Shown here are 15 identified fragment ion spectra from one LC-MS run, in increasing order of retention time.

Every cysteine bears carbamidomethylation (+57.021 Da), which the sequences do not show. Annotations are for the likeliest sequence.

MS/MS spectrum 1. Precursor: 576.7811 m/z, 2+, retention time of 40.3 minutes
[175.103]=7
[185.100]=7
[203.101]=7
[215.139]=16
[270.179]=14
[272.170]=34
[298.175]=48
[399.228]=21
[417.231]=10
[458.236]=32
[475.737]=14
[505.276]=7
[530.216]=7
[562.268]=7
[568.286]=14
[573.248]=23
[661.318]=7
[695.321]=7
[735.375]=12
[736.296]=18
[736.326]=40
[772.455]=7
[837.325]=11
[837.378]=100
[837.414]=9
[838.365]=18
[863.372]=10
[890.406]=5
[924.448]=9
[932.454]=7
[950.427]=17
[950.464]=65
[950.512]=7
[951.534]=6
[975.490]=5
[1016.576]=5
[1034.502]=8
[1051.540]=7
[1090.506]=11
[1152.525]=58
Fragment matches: b2 (203.101); int. TI (215.139); y2 (272.170); b3-H2O (298.175); b4-H2O (399.228); b4 (417.231); y4 (458.236); y8++ (475.737); b6 (695.321); y6 (736.326); y7 (837.378); b8-H2O (863.372); y8-H2O (932.454); y8 (950.464)
Likeliest peptide: TTITYDGEPR - confident
Calculated mass: 1151.5459 Da | Intensity explained: 57% | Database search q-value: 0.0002 | Taxon: Fasciola hepatica

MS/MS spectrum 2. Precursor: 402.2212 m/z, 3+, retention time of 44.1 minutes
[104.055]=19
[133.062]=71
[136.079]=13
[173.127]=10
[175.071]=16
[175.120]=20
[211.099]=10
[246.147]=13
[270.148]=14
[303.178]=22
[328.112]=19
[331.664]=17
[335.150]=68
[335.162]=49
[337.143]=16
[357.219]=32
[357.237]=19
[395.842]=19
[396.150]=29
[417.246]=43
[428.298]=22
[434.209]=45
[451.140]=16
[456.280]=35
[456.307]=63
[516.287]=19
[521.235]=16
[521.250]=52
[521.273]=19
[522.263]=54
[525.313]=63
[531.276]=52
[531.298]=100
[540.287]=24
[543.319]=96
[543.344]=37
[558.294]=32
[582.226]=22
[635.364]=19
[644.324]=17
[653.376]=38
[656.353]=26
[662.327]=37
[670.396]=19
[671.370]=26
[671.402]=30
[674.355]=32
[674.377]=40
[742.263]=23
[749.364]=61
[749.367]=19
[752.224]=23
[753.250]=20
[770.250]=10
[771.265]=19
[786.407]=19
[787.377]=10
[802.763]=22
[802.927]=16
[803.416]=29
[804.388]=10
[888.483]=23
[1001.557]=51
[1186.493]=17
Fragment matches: Imm-M (104.055); y1 (175.120); y2 (303.178); y5++ (331.664); b3 (357.219); b5-H2O (525.313); y4 (531.298); b5 (543.319); y5-H2O (644.324); b6-H2O (656.353); y5 (662.327); b6 (674.355); y6 (749.364); b7 (803.416)
Likeliest peptide: RSLVSMEVQR - confident
Calculated mass: 1203.6394 Da | Intensity explained: 29% | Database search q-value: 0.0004 | Taxon: Fasciola hepatica

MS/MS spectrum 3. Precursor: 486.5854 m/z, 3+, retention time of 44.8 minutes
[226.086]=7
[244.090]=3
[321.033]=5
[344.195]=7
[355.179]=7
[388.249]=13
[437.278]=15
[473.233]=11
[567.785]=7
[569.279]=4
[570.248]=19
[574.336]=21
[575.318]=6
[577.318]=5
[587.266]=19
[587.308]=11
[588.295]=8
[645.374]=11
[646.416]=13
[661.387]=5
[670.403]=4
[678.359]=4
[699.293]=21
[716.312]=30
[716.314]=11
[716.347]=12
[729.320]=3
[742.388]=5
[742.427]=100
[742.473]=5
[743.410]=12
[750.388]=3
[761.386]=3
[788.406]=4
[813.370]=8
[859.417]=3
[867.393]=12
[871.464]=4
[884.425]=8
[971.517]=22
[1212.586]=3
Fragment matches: b4 (344.195); int. PAW (355.179); y4 (388.249); b5 (473.233); b6-H2O (569.279); b6-NH3 (570.248); y5 (574.336); y6 (645.374); b7-NH3 (699.293); b7 (716.314); y7 (742.427); b8 (813.370); b9-NH3 (867.393); y8 (871.464); b9 (884.425); b12 (1212.586)
Likeliest peptide: KGSAENEPAWAAVK - confident
Calculated mass: 1456.7310 Da | Intensity explained: 55% | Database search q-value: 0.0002 | Taxon: Fasciola hepatica

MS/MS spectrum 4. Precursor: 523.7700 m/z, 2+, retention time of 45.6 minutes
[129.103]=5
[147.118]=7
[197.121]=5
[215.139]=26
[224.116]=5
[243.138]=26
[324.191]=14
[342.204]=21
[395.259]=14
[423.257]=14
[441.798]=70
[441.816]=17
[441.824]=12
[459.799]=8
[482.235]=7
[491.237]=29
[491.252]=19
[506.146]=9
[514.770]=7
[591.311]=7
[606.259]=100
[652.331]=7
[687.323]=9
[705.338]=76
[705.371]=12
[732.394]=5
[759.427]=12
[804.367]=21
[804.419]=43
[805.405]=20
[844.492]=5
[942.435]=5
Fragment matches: a2 (215.139); b2 (243.138); b3-H2O (324.191); b3 (342.204); b4-H2O (423.257); y5 (491.237); p-H2O++ (514.770); y6 (606.259); b7-H2O (652.331); y7-H2O (687.323); y7 (705.338); y8 (804.419)
Likeliest peptide: EIVVDGGMAR - probable
Calculated mass: 1045.5226 Da | Intensity explained: 59% | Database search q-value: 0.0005 | Taxon: Fasciola hepatica

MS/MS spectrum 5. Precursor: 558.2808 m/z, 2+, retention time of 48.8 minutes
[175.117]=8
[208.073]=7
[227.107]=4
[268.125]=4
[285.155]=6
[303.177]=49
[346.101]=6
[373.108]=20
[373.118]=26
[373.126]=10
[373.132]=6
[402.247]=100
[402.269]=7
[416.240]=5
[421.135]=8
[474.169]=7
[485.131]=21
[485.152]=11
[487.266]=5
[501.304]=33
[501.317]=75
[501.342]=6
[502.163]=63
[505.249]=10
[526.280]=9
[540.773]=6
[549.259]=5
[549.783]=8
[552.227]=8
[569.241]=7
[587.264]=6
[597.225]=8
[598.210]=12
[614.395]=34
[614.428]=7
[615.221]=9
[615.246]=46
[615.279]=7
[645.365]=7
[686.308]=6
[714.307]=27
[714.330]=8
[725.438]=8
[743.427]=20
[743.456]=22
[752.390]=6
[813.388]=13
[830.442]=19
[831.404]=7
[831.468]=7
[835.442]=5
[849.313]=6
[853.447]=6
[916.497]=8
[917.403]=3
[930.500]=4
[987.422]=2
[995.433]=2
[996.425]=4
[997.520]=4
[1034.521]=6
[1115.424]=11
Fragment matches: y1 (175.117); b2-H2O (208.073); y2 (303.177); b3 (373.118); y3 (402.247); a4 (474.169); b4-NH3 (485.131); y4 (501.317); b4 (502.163); p-CH4SO++ (526.280); b5-H2O (597.225); b5-NH3 (598.210); y5 (614.395); b5 (615.246); b6 (714.307); y6-H2O (725.438); y6 (743.427); b7 (813.388)
Likeliest peptide: [-17.0265]-QNM[+15.9949]ELVVQR - confident
Calculated mass: 1114.5441 Da | Intensity explained: 61% | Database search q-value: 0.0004 | Taxon: Fasciola hepatica

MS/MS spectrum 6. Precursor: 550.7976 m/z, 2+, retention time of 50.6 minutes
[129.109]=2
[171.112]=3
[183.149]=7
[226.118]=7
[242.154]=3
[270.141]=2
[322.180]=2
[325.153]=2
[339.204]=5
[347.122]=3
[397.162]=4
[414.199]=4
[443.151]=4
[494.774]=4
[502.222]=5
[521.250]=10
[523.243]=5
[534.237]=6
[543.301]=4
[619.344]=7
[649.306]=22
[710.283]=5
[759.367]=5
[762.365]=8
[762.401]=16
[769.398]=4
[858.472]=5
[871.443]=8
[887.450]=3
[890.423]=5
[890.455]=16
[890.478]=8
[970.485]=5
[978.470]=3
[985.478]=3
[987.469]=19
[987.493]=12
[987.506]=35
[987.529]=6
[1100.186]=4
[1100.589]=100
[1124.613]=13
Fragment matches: a2 (183.149); b3-NH3 (322.180); y5++ (325.153); b3 (339.204); y4 (521.250); y5 (649.306); y6 (762.401); y7 (890.455); y8-NH3 (970.485); y8 (987.506); p (1100.589)
Likeliest peptide: IPQLQNTMR - confident
Calculated mass: 1099.5808 Da | Intensity explained: 56% | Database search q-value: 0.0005 | Taxon: Fasciola hepatica

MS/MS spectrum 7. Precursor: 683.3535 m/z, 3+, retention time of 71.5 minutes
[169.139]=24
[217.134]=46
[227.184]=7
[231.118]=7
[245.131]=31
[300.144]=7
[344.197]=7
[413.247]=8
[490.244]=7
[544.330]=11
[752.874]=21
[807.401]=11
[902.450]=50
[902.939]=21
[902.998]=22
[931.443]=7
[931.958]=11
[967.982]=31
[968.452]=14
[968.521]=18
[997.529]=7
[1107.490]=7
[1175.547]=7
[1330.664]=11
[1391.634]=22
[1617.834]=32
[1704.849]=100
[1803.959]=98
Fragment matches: a2 (217.134); b2 (245.131); b3 (344.197); y13++ (752.874); y16++ (902.450); y17++ (967.982); y10-NH3 (1175.547); y12 (1391.634); y14 (1617.834); y15 (1704.849)
Likeliest peptide: IMVSLIQANRDESTTVDR - probable
Calculated mass: 2047.0368 Da | Intensity explained: 54% | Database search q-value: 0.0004 | Taxon: Fasciola hepatica

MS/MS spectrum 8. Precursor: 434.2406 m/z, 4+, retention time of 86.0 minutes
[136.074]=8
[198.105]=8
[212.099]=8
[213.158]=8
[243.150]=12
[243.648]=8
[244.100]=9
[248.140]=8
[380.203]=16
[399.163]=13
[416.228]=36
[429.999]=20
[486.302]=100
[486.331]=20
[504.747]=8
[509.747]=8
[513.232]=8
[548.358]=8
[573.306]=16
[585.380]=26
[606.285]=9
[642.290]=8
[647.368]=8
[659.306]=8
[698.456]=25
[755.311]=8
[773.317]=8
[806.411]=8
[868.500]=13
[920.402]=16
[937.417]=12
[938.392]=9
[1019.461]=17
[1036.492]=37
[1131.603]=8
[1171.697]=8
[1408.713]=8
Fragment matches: int. VI (213.158); y4 (486.302); b8-H2O++ (509.747); y5 (585.380); b5-NH3 (642.290); b5 (659.306); y6 (698.456); b6-NH3 (773.317); b7-NH3 (920.402); b7 (937.417); b8-NH3 (1019.461); b8 (1036.492)
Likeliest peptide: QSKWEMFVIVPNKK - probable
Calculated mass: 1732.9334 Da | Intensity explained: 49% | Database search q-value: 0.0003

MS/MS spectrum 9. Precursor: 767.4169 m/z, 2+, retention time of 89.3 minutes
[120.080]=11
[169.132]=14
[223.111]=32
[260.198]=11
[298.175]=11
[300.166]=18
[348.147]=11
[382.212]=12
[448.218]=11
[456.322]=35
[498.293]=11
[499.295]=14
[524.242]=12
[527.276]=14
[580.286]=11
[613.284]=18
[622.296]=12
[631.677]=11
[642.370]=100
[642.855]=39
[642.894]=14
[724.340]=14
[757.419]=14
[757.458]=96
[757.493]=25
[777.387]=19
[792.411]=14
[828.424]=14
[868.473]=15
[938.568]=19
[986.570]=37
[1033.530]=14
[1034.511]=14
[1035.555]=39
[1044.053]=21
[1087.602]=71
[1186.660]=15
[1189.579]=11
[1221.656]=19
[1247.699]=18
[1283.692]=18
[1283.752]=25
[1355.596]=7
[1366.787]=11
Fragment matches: Imm-F (120.080); a2 (223.111); y2 (260.198); int. PVT (298.175); y4 (456.322); y12++ (642.370); y7 (757.458); b7 (777.387); y9 (986.570); y10 (1087.602); y11 (1186.660); y12 (1283.752)
Likeliest peptide: SYPVTTQPGFPVIK - confident
Calculated mass: 1532.8239 Da | Intensity explained: 48% | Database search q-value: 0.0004 | Taxon: Fasciola hepatica

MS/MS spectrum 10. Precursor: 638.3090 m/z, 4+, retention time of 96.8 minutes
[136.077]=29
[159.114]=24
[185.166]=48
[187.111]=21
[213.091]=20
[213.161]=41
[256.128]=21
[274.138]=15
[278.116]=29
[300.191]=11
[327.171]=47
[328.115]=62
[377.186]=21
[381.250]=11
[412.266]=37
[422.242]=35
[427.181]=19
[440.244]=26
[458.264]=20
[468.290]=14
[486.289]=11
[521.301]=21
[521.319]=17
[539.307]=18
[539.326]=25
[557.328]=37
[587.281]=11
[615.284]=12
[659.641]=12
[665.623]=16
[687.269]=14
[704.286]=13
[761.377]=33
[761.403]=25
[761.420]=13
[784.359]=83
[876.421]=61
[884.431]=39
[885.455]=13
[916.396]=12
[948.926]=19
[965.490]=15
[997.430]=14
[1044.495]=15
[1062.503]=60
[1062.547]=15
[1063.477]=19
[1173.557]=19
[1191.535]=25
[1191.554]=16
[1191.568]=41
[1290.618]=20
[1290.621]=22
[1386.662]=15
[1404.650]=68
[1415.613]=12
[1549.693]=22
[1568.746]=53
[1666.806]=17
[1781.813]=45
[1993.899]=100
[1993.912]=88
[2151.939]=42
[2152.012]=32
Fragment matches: Imm-Y (136.077); a2 (185.166); b2 (213.161); int. SAP (256.128); int. SVS (274.138); int. YN (278.116); b3 (300.191); int. PDD (328.115); b4-H2O (381.250); y3 (412.266); int. PDDV (427.181); b5-H2O (468.290); b5 (486.289); b6-H2O (539.326); b6 (557.328); y9-H2O++ (587.281); int. PDDVYN (704.286); y6 (761.403); y12++ (784.359); y7 (876.421); b9 (884.431); y15++ (948.926); b10-H2O (965.490); y8-H2O (1044.495); y8 (1062.503); y9 (1191.535); y10 (1290.618); y11-H2O (1386.662); y11 (1404.650); y12-H2O (1549.693); y13 (1666.806); y14 (1781.813); y16 (1993.899); y18 (2151.939)
Likeliest peptide: IVSVSAPDDVYNVEWDSFDHKK - confident
Calculated mass: 2549.2074 Da | Intensity explained: 60% | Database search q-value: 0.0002 | Taxon: Fasciola hepatica

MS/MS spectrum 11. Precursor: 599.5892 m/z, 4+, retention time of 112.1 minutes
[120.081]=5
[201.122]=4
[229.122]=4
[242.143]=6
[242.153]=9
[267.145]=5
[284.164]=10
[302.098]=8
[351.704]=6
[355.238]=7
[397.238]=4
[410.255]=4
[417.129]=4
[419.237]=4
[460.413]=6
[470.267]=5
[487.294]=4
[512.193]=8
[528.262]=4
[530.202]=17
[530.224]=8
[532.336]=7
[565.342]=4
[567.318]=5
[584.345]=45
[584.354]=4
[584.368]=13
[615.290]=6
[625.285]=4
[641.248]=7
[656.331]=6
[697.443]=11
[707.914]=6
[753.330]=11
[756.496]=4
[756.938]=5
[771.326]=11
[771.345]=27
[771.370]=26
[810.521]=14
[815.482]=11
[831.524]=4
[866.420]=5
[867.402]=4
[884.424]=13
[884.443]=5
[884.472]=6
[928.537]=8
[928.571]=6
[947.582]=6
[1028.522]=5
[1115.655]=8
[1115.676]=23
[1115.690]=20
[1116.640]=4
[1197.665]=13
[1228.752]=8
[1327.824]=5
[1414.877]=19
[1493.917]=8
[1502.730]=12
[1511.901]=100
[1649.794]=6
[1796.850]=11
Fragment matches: b2 (242.153); y5-NH3++ (284.164); int. DGE (302.098); b3 (355.238); y11+++ (410.255); int. DGED (417.129); b4 (470.267); y4 (487.294); y5-NH3 (567.318); y5 (584.354); b6 (656.331); y6 (697.443); b7-H2O (753.330); b7 (771.345); y7 (810.521); b8-H2O (866.420); b8-NH3 (867.402); b8 (884.443); y8 (947.582); y10 (1115.676); y11 (1228.752); y12 (1327.824); y13 (1414.877); y14-H2O (1493.917); y14 (1511.901)
Likeliest peptide: LQLDGEDLPSVLPAHLIPPSKR - confident
Calculated mass: 2394.3271 Da | Intensity explained: 47% | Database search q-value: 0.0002 | Taxon: Fasciola hepatica

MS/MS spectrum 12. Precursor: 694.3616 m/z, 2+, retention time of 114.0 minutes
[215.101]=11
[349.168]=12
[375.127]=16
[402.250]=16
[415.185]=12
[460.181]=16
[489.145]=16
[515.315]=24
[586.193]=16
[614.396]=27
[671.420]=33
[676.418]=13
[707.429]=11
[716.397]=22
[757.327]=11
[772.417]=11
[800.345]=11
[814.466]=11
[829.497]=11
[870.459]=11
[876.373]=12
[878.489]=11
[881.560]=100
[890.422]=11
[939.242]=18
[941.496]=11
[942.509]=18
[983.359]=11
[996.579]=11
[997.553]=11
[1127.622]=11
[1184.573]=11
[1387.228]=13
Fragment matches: y3 (402.250); b4-H2O (489.145); b5-H2O (586.193); y5 (614.396); y6 (671.420); y8 (881.560); y9 (996.579); y10 (1127.622)
Likeliest peptide: EMMDPLGVIVQR - probable
Calculated mass: 1386.6999 Da | Intensity explained: 41% | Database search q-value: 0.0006 | Taxon: Fasciola hepatica

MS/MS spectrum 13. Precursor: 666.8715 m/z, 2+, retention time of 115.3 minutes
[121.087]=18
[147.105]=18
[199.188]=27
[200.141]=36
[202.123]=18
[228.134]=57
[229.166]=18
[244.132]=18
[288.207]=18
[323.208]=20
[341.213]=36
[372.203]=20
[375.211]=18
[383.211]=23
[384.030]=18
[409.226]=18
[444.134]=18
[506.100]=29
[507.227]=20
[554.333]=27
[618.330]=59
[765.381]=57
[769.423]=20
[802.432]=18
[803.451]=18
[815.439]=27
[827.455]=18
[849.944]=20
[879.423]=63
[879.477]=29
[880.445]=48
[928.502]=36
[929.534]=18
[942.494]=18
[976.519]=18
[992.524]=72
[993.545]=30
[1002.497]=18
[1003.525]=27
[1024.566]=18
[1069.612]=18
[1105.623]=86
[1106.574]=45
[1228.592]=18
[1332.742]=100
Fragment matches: a2 (200.141); b2 (228.134); b3-H2O (323.208); b3 (341.213); y5-CH4SO (554.333); y5 (618.330); y7-CH4SO (815.439); y7 (879.423); y8 (992.524); y9 (1105.623); p (1332.742)
Likeliest peptide: NLLLNFPNLM[+15.9949]K - probable
Calculated mass: 1331.7271 Da | Intensity explained: 42% | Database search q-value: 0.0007 | Taxon: Fasciola hepatica

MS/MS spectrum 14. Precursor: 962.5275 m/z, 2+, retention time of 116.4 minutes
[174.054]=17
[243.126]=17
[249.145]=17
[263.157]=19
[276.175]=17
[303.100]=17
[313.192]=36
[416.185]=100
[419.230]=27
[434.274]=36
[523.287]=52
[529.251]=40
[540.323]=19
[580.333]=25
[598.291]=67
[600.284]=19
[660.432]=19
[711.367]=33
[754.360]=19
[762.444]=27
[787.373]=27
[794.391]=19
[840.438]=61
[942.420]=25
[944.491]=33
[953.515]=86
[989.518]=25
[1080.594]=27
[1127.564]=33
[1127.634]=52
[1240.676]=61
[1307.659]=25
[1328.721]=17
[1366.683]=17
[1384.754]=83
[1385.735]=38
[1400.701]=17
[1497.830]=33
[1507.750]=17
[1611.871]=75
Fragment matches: b3 (313.192); b5-NH3 (523.287); b5 (540.323); y8 (840.438); y9 (953.515); y12 (1240.676); y14 (1384.754); y15 (1497.830); y16 (1611.871)
Likeliest peptide: QALNLGSLSSLSFTTSAVK - probable
Calculated mass: 1923.0313 Da | Intensity explained: 36% | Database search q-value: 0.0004 | Taxon: Fasciola hepatica

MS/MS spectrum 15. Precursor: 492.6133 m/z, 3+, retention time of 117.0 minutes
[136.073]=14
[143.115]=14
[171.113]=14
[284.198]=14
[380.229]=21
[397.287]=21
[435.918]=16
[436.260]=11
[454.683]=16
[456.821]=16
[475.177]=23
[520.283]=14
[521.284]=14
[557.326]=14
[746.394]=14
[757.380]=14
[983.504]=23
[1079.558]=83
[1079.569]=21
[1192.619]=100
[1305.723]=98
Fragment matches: Imm-Y (136.073); a2 (143.115); b2 (171.113); b3 (284.198); b4 (397.287); y6 (746.394); y9 (1079.558); y10 (1192.619); y11 (1305.723)
Likeliest peptide: GLILGYIHDFVTK - probable
Calculated mass: 1474.8184 Da | Intensity explained: 65% | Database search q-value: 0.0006 | Taxon: Fasciola hepatica

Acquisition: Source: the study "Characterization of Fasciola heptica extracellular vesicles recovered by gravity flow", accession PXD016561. Source organism: Fasciola hepatica. The study characterises the protein cargo of extracellular vesicles released in vitro by adult Fasciola hepatica and isolated by a gravity flow dialysis method, comparing it with vesicles from differential centrifugation, and tests their immunomodulatory effects on murine dendritic cells. The deposited data are a shotgun proteomics identification of the gravity-flow vesicles. The sample: material: extracellular vesicles from excretory-secretory products; time: adult stage, 5 h culture; extract: gravity flow dialysis isolation. Digestion protease: trypsin.